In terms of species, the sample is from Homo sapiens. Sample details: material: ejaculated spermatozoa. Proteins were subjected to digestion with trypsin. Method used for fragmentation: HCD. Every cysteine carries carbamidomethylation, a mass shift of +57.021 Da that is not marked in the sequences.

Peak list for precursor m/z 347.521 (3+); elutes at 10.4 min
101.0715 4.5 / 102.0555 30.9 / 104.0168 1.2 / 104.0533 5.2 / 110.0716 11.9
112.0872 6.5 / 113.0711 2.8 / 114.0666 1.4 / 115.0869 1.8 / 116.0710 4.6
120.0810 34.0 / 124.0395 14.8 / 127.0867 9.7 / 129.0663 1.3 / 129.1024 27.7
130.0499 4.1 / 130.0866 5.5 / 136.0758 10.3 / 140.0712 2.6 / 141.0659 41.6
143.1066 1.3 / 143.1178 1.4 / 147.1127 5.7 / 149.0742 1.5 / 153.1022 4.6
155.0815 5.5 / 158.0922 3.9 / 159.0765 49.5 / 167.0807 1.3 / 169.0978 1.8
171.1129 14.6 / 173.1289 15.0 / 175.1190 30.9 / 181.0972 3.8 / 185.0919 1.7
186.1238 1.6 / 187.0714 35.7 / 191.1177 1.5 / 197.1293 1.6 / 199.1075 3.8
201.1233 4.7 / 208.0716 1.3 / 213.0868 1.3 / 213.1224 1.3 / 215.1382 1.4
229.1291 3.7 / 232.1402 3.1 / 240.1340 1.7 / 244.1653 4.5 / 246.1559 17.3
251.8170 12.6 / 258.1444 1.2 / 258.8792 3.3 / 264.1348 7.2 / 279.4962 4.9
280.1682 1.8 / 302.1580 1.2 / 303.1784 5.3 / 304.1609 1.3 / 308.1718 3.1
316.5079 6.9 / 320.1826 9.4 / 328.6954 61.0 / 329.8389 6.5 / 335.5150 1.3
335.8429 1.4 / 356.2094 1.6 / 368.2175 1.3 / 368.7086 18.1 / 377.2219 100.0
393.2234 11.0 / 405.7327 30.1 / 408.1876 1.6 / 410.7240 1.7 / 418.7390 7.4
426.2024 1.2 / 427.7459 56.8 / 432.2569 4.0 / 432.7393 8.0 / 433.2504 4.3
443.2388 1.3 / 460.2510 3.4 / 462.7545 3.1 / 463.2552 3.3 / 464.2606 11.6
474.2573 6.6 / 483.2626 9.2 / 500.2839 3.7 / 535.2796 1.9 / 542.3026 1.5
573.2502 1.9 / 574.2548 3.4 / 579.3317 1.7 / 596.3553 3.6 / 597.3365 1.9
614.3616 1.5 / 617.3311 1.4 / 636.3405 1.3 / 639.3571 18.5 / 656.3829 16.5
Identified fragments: 175.1190 is y1, 304.1609 is y2, 280.1682 is y4++, 656.3829 is y5, 328.6954 is y5++, 377.2219 is y6++, 251.8170 is y6+++, 427.7459 is y7++, 187.0714 is b2, 158.0922 is y1-NH3, 443.2388 is y3-NH3, 542.3026 is y4-NH3, 639.3571 is y5-NH3, 320.1826 is y5-NH3++, 368.2175 is y6-H2O++, 368.7086 is y6-NH3++, 418.7390 is y7-H2O++, 483.2626 is y8-H2O++, 159.0765 is a2, 171.1129 is int(TP-CO), 181.0972 is int(TP-H2O), 197.1293 is int(PV), 199.1075 is int(TP), 102.0555 is Imm-E, 112.0872 is Imm-R-NH3
Call: GETPPVRER
Match confidence: 0.99
Theoretical neutral mass: 1039.5411 Da | Explained intensity: 54% | Bond coverage: 6 of 8 | Measured neutral mass: 1039.541 Da